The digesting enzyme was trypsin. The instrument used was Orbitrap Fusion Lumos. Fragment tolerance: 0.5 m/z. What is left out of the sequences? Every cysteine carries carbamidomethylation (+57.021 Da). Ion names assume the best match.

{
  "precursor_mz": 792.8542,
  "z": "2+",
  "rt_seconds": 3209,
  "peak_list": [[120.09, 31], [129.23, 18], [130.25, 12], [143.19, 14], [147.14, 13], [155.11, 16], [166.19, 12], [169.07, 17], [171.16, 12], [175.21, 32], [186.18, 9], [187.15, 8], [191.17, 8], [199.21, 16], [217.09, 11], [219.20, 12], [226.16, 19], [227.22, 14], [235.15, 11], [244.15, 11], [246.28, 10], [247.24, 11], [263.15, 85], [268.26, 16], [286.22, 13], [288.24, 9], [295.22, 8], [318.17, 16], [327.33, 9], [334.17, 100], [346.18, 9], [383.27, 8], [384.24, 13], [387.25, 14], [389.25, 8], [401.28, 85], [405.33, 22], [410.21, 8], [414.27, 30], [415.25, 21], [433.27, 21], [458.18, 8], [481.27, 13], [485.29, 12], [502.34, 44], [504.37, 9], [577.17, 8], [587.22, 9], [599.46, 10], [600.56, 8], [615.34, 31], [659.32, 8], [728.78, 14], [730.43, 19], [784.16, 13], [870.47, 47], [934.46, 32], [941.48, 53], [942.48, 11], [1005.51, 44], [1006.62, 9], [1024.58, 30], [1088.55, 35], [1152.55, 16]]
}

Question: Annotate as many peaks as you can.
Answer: 175.21: y1, 235.15: a2, 263.15: b2, 286.22: y2-18, 334.17: b3, 383.27: y3-18, 384.24: y3-17, 401.28: y3, 405.33: a4, 433.27: b4, 485.29: y4-17, 502.34: y4, 615.34: y5, 730.43: y6, 784.16: prec-18^2, 934.46: y8, 1005.51: y9, 1006.62: y9 13C, 1152.55: y10

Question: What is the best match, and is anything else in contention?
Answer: FDAVM[Oxidation]AGM[Oxidation]DITPER
Confidence: very strong